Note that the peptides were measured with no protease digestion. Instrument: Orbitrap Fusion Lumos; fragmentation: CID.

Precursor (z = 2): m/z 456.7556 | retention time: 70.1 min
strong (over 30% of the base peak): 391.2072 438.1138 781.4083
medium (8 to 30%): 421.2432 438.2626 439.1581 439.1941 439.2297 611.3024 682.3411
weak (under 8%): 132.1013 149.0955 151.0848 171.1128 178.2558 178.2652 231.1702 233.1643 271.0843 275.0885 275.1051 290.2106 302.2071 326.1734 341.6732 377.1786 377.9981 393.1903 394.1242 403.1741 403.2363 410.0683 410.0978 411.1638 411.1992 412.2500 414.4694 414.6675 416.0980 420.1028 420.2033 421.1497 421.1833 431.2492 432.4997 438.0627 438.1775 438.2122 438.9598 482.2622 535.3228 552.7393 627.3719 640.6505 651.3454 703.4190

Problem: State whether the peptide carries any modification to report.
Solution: No, there is none to report.

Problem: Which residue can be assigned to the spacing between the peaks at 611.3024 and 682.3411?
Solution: The two peaks differ by 71.0387; this matches alanine (A), residue mass 71.0371.

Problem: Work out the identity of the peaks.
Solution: b8 (781.41), b6 (611.30), b7 (682.34), y3 (302.21), b5 (482.26), y2 (231.17), y4 (431.25), y6 (627.37), y1 (132.10), b2 (171.11), internal PVE (326.17)

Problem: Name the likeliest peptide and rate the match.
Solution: VADPVEAVL
Chance of being right: 99%
Also possible: none

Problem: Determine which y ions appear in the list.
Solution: y1, y2, y3, y4 and y6.

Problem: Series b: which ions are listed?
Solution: b2, b5, b6, b7 and b8.

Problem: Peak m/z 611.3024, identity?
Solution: The peak at m/z 611.3024 is assigned to b6, which represents the first 6 residues (VADPVE), charge 1+.

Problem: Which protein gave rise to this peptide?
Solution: Nuclear mitotic apparatus protein 1 (NUMA1, Q14980), residues 20 to 28.